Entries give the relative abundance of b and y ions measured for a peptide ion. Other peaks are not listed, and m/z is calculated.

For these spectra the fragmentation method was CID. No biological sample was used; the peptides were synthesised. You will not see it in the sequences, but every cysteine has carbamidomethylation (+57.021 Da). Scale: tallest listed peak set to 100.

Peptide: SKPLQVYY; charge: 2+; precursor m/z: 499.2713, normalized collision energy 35
<182.081, 45> [y(1)];
<216.134, 3> [b(2)];
<327.203, 2> [b(6)(2+)];
<345.145, 48> [y(2)];
<408.734, 44> [b(7)(2+)];
<426.271, 7> [b(4)];
<444.213, 18> [y(3)];
<554.330, 27> [b(5)];
<572.271, 7> [y(4)];
<653.398, 54> [b(6)];
<685.356, 1> [y(5)];
<782.408, 6> [y(6)];
<816.461, 100> [b(7)]

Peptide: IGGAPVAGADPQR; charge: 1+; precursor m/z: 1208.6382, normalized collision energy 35
<400.230, 100> [y(3)];
<643.316, 1> [y(6)];
<694.388, 2> [b(9)];
<714.353, 2> [y(7)];
<809.415, 7> [b(10)];
<910.474, 5> [y(9)];
<981.511, 2> [y(10)];
<1034.526, 3> [b(12)];
<1038.533, 12> [y(11)]

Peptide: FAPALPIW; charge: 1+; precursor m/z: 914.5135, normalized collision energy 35
<318.181, 2> [y(2)];
<387.203, 5> [b(4)];
<415.234, 83> [y(3)];
<500.287, 45> [b(5)];
<528.318, 9> [y(4)];
<597.340, 6> [b(6)];
<696.408, 100> [y(6)];
<710.424, 37> [b(7)]

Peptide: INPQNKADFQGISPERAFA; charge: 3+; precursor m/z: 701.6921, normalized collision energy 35
<228.134, 4> [b(2)];
<237.123, 1> [y(2)];
<345.682, 2> [y(6)(2+)];
<389.198, 2> [y(7)(2+)];
<514.762, 1> [b(9)(2+)];
<538.280, 2> [y(10)(2+)];
<567.289, 2> [b(5)];
<578.791, 9> [b(10)(2+)];
<593.304, 3> [y(5)];
<607.302, 10> [b(11)(2+)];
<611.814, 3> [y(11)(2+)];
<663.844, 30> [b(12)(2+)];
<669.328, 1> [y(12)(2+)];
<690.357, 20> [y(6)];
<777.389, 37> [y(7)];
<820.407, 2> [b(15)(2+)];
<825.915, 2> [y(15)(2+)];
<881.448, 2> [b(8)];
<890.473, 4> [y(8)];
<898.458, 3> [b(16)(2+)];
<933.977, 30> [b(17)(2+)];
<938.471, 100> [y(17)(2+)];
<947.495, 12> [y(9)];
<995.492, 1> [y(18)(2+)];
<1007.511, 2> [b(18)(2+)];
<1028.516, 1> [b(9)];
<1156.575, 1> [b(10)]

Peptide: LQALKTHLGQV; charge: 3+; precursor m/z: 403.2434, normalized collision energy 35
<118.086, 3> [y(1)];
<242.150, 30> [b(2)];
<303.166, 2> [y(3)];
<313.187, 6> [b(3)];
<328.211, 3> [b(6)(2+)];
<416.250, 2> [y(4)];
<426.271, 4> [b(4)];
<453.282, 3> [b(8)(2+)];
<481.793, 3> [b(9)(2+)];
<483.790, 100> [y(9)(2+)];
<545.822, 70> [b(10)(2+)];
<547.819, 25> [y(10)(2+)];
<554.366, 8> [b(5)]

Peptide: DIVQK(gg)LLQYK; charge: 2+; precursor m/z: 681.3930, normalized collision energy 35
<229.118, 19> [b(2)];
<310.176, 49> [y(2)];
<406.237, 4> [b(6)(2+)];
<438.235, 44> [y(3)];
<453.774, 4> [y(6)(2+)];
<456.245, 24> [b(4)];
<517.803, 21> [y(7)(2+)];
<551.319, 40> [y(4)];
<567.338, 97> [y(8)(2+)];
<608.340, 9> [b(9)(2+)];
<623.880, 43> [y(9)(2+)];
<664.403, 100> [y(5)];
<698.383, 13> [b(5)];
<811.467, 8> [b(6)];
<906.541, 42> [y(6)];
<924.551, 29> [b(7)];
<1034.599, 3> [y(7)];
<1052.610, 25> [b(8)];
<1215.673, 23> [b(9)]

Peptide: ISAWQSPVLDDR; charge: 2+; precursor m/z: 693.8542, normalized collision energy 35
<272.160, 3> [b(3)];
<290.146, 10> [y(2)];
<405.173, 11> [y(3)];
<458.240, 12> [b(4)];
<465.238, 1> [y(8)(2+)];
<518.257, 11> [y(4)];
<558.278, 18> [y(9)(2+)];
<586.298, 22> [b(5)];
<593.796, 17> [y(10)(2+)];
<617.325, 2> [y(5)];
<637.312, 10> [y(11)(2+)];
<673.330, 8> [b(6)];
<714.378, 54> [y(6)];
<801.410, 100> [y(7)];
<869.452, 6> [b(8)];
<929.469, 43> [y(8)];
<982.536, 6> [b(9)];
<1097.563, 7> [b(10)];
<1115.548, 12> [y(9)];
<1186.585, 6> [y(10)];
<1212.589, 2> [b(11)];
<1273.617, 2> [y(11)]

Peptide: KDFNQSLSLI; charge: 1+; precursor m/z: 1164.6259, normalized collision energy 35
<505.241, 3> [b(4)];
<633.299, 6> [b(5)];
<660.393, 2> [y(6)];
<720.331, 7> [b(6)];
<774.436, 3> [y(7)];
<833.415, 39> [b(7)];
<920.447, 25> [b(8)];
<921.504, 3> [y(8)];
<1033.531, 100> [b(9)]

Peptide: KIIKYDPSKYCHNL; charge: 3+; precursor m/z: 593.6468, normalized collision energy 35
<246.145, 3> [y(2)];
<272.121, 16> [y(4)(2+)];
<355.270, 10> [b(3)];
<381.231, 6> [b(6)(2+)];
<483.365, 10> [b(4)];
<509.742, 100> [y(8)(2+)];
<537.321, 84> [b(9)(2+)];
<543.234, 6> [y(4)];
<567.256, 19> [y(9)(2+)];
<648.788, 6> [y(10)(2+)];
<698.868, 23> [b(11)(2+)];
<706.298, 6> [y(5)];
<712.835, 6> [y(11)(2+)];
<761.456, 52> [b(6)];
<767.398, 23> [b(12)(2+)];
<769.377, 32> [y(12)(2+)];
<824.419, 16> [b(13)(2+)];
<825.919, 35> [y(13)(2+)];
<834.393, 3> [y(6)];
<945.540, 13> [b(8)];
<1018.477, 3> [y(8)]

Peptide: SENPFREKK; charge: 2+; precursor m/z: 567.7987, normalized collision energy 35
<217.082, 20> [b(2)];
<275.208, 14> [y(2)];
<331.125, 13> [b(3)];
<366.177, 1> [b(6)(2+)];
<402.740, 11> [y(6)(2+)];
<404.250, 2> [y(3)];
<428.178, 2> [b(4)];
<430.698, 3> [b(7)(2+)];
<459.761, 100> [y(7)(2+)];
<494.746, 50> [b(8)(2+)];
<524.283, 10> [y(8)(2+)];
<560.352, 28> [y(4)];
<707.420, 3> [y(5)];
<731.347, 9> [b(6)];
<804.473, 65> [y(6)];
<860.390, 67> [b(7)];
<918.516, 12> [y(7)];
<988.485, 97> [b(8)]

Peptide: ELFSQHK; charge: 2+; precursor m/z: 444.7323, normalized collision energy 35
<243.134, 25> [b(2)];
<323.669, 38> [y(5)(2+)];
<380.211, 25> [y(6)(2+)];
<499.262, 50> [y(4)];
<646.331, 100> [y(5)];
<742.352, 12> [b(6)]

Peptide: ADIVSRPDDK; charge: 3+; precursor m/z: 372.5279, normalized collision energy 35
<147.113, 2> [y(1)];
<187.071, 19> [b(2)];
<262.140, 10> [y(2)];
<300.155, 11> [b(3)];
<315.664, 2> [y(5)(2+)];
<321.682, 5> [b(6)(2+)];
<359.180, 50> [y(6)(2+)];
<399.224, 5> [b(4)];
<408.714, 51> [y(7)(2+)];
<427.722, 2> [b(8)(2+)];
<465.256, 100> [y(8)(2+)];
<474.219, 5> [y(4)];
<485.235, 13> [b(9)(2+)];
<486.256, 4> [b(5)];
<522.770, 17> [y(9)(2+)];
<717.353, 2> [y(6)]